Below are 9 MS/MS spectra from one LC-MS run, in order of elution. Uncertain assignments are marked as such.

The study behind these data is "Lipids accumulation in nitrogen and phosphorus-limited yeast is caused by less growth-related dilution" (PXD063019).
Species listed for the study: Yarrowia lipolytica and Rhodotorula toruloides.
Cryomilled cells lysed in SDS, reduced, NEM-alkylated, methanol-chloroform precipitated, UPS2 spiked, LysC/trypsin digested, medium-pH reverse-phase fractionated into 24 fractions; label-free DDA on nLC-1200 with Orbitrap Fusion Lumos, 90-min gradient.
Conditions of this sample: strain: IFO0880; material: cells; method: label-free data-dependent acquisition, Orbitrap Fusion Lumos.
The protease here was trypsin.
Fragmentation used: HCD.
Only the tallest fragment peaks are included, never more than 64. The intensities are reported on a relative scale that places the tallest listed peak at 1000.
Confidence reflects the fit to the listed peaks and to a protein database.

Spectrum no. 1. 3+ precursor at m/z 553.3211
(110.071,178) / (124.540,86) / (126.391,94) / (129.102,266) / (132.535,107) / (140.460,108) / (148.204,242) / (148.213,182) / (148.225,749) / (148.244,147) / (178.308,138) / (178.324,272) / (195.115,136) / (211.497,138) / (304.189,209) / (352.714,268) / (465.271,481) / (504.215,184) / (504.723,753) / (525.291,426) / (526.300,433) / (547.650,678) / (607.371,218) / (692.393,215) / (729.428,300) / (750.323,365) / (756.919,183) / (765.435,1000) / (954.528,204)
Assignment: KPRPQPPQVQQVQK
Confidence: 0.90
Monoisotopic mass: 1656.9424 Da; Intensity explained: 52%; Backbone bonds with an ion: 5 of 13
What each peak is: 129.102 y1-H2O | 195.115 int. PP | 304.189 b5(2+) | 352.714 b6(2+) | 465.271 b8(2+) | 526.300 y9(2+) | 547.650 parent-NH3(3+) | 607.371 b5 | 692.393 b12(2+) | 729.428 y6 | 756.919 y13-NH3(2+) | 765.435 y13(2+) | 954.528 y8

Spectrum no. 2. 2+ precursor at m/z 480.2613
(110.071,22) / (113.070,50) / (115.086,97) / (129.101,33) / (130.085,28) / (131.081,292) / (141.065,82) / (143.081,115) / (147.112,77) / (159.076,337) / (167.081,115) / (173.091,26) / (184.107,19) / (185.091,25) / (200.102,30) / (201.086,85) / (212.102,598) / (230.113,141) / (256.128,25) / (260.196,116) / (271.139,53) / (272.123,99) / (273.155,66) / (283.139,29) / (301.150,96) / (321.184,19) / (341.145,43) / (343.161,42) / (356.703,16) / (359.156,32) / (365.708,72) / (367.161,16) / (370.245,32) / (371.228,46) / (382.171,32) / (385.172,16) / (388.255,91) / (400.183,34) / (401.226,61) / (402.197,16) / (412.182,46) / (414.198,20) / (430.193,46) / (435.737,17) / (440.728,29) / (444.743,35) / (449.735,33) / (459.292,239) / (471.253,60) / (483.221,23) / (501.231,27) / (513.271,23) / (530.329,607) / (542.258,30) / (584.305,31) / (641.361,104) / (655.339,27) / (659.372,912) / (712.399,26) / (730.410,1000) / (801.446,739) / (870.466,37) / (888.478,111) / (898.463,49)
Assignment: ASAAEAAQLK
Confidence: 0.99
Monoisotopic mass: 958.5084 Da; Intensity explained: 92%; Backbone bonds with an ion: 9 of 9
What each peak is: 115.086 int. AA-CO | 129.101 y1-H2O | 130.085 y1-NH3 | 131.081 a2 | 141.065 b2-H2O | 143.081 int. AA | 147.112 y1 | 159.076 b2 | 173.091 int. AE-CO | 200.102 int. AQ | 201.086 int. AE | 212.102 b3-H2O | 230.113 b3 | 260.196 y2 | 271.139 int. AAQ | 272.123 int. AAE | 273.155 a4 | 283.139 b4-H2O | 301.150 b4 | 321.184 y6-H2O(2+) | 343.161 int. AAEA | 356.703 y7-H2O(2+) | 359.156 int. SAAE | 365.708 y7(2+) | 370.245 y3-H2O | 371.228 y3-NH3 | 388.255 y3 | 400.183 int. EAAQ | 401.226 y8(2+) | 402.197 a5 | 412.182 b5-H2O | 430.193 b5 | 435.737 y9-H2O(2+) | 444.743 y9(2+) | 459.292 y4 | 471.253 parent-H2O(2+) | 483.221 b6-H2O | 501.231 b6 | 530.329 y5 | 641.361 y6-H2O | 659.372 y6 | 712.399 y7-H2O | 730.410 y7 | 801.446 y8 | 870.466 y9-H2O | 888.478 y9

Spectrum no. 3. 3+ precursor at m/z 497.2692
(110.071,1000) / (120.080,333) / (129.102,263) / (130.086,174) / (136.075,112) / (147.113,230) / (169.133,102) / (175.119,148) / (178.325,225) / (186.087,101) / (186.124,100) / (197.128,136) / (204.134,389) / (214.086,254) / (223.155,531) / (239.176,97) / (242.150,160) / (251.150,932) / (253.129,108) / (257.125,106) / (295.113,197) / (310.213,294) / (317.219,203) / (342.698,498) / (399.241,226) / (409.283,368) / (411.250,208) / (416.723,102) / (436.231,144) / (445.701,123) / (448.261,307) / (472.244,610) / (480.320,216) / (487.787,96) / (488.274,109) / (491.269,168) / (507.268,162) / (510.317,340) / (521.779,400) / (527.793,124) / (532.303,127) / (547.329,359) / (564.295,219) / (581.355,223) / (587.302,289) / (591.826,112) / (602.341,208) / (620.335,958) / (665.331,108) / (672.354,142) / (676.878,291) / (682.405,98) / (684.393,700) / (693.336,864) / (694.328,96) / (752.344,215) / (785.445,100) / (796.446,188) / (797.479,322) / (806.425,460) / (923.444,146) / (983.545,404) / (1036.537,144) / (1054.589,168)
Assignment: HLGGAAGEIHVMLGK
Confidence: 0.99
Monoisotopic mass: 1488.7871 Da; Intensity explained: 69%; Backbone bonds with an ion: 13 of 14
What each peak is: 110.071 immonium H | 129.102 y1-H2O | 130.086 y1-NH3 | 147.113 y1 | 186.087 int. GGA | 186.124 y2-H2O | 204.134 y2 | 223.155 a2 | 251.150 b2 | 257.125 int. GGAA | 317.219 y3 | 342.698 y6(2+) | 399.241 y7(2+) | 436.231 b5 | 448.261 y4 | 472.244 b10(2+) | 491.269 parent-H2O(3+) | 507.268 b6 | 521.779 b11(2+) | 527.793 y10(2+) | 547.329 y5 | 564.295 b7 | 587.302 b12(2+) | 591.826 y12(2+) | 620.335 y13(2+) | 672.354 b14(2+) | 676.878 y14(2+) | 684.393 y6 | 693.336 b8 | 797.479 y7 | 806.425 b9 | 983.545 y9 | 1054.589 y10

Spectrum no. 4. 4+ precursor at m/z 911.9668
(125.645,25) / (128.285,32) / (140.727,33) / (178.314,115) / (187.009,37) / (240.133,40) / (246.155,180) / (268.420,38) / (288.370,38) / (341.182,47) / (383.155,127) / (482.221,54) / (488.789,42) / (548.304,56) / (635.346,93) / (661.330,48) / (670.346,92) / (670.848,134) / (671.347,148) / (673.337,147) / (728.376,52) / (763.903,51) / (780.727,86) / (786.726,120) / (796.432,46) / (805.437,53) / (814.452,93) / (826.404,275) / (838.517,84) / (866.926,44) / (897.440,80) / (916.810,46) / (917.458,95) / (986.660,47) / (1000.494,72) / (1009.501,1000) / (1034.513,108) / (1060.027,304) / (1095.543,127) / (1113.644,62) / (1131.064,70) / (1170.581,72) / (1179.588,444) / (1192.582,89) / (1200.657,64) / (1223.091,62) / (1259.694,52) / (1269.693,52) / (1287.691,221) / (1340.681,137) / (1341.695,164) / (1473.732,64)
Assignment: IRPLSLSASSTSSPAATPSTATSPTQLHAPSSPPDAR
Confidence: 0.90
Monoisotopic mass: 3643.8442 Da; Intensity explained: 72%; Backbone bonds with an ion: 15 of 36
What each peak is: 240.133 int. PAA | 246.155 y2 | 341.182 int. PAAT | 548.304 b11-H2O(2+) | 635.346 b13-H2O(2+) | 673.337 y20(3+) | 728.376 y14-H2O(2+) | 763.903 b16(2+) | 786.726 y24(3+) | 805.437 b17-H2O(2+) | 826.404 y8 | 838.517 b8 | 866.926 y17(2+) | 897.440 y9 | 916.810 b28(3+) | 917.458 y18(2+) | 1000.494 y20-H2O(2+) | 1009.501 y20(2+) | 1034.513 y10 | 1060.027 y21(2+) | 1095.543 y22(2+) | 1113.644 b11 | 1131.064 y23(2+) | 1170.581 y24-H2O(2+) | 1179.588 y24(2+) | 1200.657 b12 | 1223.091 y25(2+) | 1259.694 a13 | 1269.693 b13-H2O | 1287.691 b13 | 1473.732 y14

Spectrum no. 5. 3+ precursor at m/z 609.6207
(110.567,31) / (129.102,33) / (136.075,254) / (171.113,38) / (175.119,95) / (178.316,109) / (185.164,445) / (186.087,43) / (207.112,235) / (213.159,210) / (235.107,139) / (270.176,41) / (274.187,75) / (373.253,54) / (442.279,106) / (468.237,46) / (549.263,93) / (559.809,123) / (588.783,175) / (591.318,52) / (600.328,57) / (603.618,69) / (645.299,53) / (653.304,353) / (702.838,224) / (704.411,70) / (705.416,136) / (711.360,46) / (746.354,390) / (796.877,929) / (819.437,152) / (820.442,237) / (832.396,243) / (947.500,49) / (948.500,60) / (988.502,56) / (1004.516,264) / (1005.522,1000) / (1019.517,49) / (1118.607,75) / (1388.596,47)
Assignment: YATSVEGVFAAGDC[Nethylmaleimide]RR
Confidence: 0.90
Monoisotopic mass: 1825.8417 Da; Intensity explained: 45%; Backbone bonds with an ion: 7 of 15
What each peak is: 136.075 immonium Y | 175.119 y1 | 207.112 a2 | 235.107 b2 | 588.783 y10(2+) | 603.618 parent-H2O(3+) | 653.304 y11(2+) | 702.838 y12(2+) | 746.354 y13(2+) | 796.877 y14(2+) | 832.396 y15(2+)
Probable second peptide in the scan: VLGQDSMLVVR/2 at m/z 608.84, with 213.159 b2 | 274.187 y2 | 373.253 y3 | 704.411 y6 | 819.437 y7 | 947.500 y8 | 1004.516 y9

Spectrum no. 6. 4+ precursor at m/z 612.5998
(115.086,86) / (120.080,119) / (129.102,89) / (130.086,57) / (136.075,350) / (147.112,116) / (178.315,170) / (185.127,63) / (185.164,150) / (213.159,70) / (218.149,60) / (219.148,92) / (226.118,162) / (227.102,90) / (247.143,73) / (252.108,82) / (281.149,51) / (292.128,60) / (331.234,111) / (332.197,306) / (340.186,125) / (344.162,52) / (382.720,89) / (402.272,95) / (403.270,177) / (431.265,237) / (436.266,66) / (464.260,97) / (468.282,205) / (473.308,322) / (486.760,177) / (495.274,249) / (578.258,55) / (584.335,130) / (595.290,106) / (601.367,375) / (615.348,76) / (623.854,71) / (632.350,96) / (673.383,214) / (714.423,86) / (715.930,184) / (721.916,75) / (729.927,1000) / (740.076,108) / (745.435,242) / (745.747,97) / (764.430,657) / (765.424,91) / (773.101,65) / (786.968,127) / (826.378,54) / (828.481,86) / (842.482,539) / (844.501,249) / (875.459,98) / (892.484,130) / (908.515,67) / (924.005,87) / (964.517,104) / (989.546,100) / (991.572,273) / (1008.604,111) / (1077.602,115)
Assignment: LVNHPALVFKPELPQYQAALAK
Confidence: 0.99
Monoisotopic mass: 2446.3737 Da; Intensity explained: 77%; Backbone bonds with an ion: 16 of 21
What each peak is: 120.080 immonium F | 129.102 y1-H2O | 130.086 y1-NH3 | 136.075 immonium Y | 147.112 y1 | 185.127 int. AL | 185.164 a2 | 213.159 b2 | 218.149 y2 | 219.148 int. VF-CO | 226.118 int. PQ | 227.102 int. PE | 247.143 int. VF | 252.108 int. NH | 292.128 int. QY | 331.234 y3 | 340.186 int. PEL | 382.720 y7(2+) | 402.272 y4 | 431.265 int. ALVF | 436.266 a4 | 464.260 b4 | 468.282 int. KPEL | 473.308 y5 | 486.760 y9-NH3(2+) | 495.274 y9(2+) | 584.335 y6-NH3 | 601.367 y6 | 632.350 b6 | 673.383 b12(2+) | 729.927 b13(2+) | 745.435 b7 | 745.747 y20(3+) | 764.430 y7 | 842.482 b15(2+) | 844.501 b8 | 875.459 y8-NH3 | 892.484 y8 | 908.515 y16(2+) | 924.005 b16(2+) | 989.546 y9 | 991.572 b9

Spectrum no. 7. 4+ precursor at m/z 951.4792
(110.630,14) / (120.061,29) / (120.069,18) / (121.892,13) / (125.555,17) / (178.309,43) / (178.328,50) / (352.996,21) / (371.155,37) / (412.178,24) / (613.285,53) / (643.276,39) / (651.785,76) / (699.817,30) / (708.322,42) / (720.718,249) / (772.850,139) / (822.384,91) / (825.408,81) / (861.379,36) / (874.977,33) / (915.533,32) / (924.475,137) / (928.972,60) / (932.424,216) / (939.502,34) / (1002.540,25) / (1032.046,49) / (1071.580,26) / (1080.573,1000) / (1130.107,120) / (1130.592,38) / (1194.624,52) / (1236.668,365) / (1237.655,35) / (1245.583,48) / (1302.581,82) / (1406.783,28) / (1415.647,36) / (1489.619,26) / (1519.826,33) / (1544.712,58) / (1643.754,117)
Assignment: RPSDFSGNAPSEGLEVPGGAEASALAVPHSPSLGSIVSR
Confidence: 0.90
Monoisotopic mass: 3801.8922 Da; Intensity explained: 82%; Backbone bonds with an ion: 13 of 38
What each peak is: 371.155 int. PSEG | 412.178 int. PGGAE | 613.285 int. PSEGLE | 643.276 b13-NH3(2+) | 651.785 b13(2+) | 699.817 b14-NH3(2+) | 708.322 b14(2+) | 720.718 y23(3+) | 772.850 b15(2+) | 822.384 b16(2+) | 861.379 b8 | 874.977 y18(2+) | 915.533 y9 | 932.424 b9 | 939.502 y19(2+) | 1002.540 y10 | 1032.046 y22(2+) | 1071.580 y23-H2O(2+) | 1080.573 y23(2+) | 1130.107 y24(2+) | 1194.624 y25(2+) | 1236.668 y12 | 1302.581 b13 | 1406.783 y14 | 1415.647 b14 | 1544.712 b15 | 1643.754 b16

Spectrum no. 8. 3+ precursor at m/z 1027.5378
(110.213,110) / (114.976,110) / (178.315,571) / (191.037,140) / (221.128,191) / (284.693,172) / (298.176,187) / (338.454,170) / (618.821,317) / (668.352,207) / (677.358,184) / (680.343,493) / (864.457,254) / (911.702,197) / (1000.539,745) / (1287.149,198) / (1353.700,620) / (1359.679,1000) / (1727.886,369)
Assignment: LTRPVDQQSQTVPVTAPFDPTLADLSQR
Confidence: 0.60
What each peak is: 298.176 int. TVP | 618.821 b11-H2O(2+) | 668.352 b12-H2O(2+) | 677.358 b12(2+) | 680.343 y12(2+) | 864.457 y16(2+) | 1000.539 y9 | 1353.700 b12 | 1359.679 y12 | 1727.886 y16

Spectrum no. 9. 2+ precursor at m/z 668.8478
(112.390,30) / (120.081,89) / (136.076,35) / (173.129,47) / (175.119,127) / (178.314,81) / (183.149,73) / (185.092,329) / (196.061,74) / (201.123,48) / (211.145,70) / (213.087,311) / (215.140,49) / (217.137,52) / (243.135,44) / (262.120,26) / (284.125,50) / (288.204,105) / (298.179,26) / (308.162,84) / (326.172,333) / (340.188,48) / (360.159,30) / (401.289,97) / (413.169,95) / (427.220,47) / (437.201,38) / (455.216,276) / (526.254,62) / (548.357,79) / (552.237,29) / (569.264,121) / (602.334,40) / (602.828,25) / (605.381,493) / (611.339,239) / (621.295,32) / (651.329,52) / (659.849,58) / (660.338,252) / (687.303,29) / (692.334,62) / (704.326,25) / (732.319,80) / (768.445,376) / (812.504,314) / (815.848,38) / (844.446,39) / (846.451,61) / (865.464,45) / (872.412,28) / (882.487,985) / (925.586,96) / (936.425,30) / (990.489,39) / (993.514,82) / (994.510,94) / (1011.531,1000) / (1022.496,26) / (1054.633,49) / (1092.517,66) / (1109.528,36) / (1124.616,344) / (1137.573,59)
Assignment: DPLENYGFIIR
Confidence: 0.99
Monoisotopic mass: 1335.6823 Da; Intensity explained: 80%; Backbone bonds with an ion: 10 of 10
What each peak is: 120.081 immonium F | 136.076 immonium Y | 175.119 y1 | 183.149 int. PL-CO | 185.092 a2 | 211.145 int. PL | 213.087 b2 | 215.140 int. LE-CO | 243.135 int. LE | 288.204 y2 | 298.179 a3 | 308.162 b3-H2O | 326.172 b3 | 340.188 int. PLE | 401.289 y3 | 427.220 a4 | 437.201 b4-H2O | 455.216 b4 | 548.357 y4 | 552.237 b5-NH3 | 569.264 b5 | 602.334 y10-H2O(2+) | 602.828 y10-NH3(2+) | 605.381 y5 | 611.339 y10(2+) | 659.849 parent-H2O(2+) | 660.338 parent-NH3(2+) | 704.326 a6 | 732.319 b6 | 768.445 y6 | 865.464 y7-NH3 | 882.487 y7 | 993.514 y8-H2O | 994.510 y8-NH3 | 1011.531 y8 | 1124.616 y9